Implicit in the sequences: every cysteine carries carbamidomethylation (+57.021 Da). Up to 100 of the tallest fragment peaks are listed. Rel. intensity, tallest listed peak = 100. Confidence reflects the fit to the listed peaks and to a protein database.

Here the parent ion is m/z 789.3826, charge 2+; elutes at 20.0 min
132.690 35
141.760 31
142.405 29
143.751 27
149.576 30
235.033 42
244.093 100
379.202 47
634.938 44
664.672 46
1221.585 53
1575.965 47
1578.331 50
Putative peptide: ENINQDSKGNVTMK
Certainty: uncertain, 60%
Peak annotations: 244.093 b2; 379.202 y3; 1221.585 y11

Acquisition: Derived from Flavobacterium johnsoniae UW101. The sample: strain: UW101; extract: SDS-PAGE gel bands, trypsin digest. Protease: trypsin. Acquired on Orbitrap Fusion Lumos.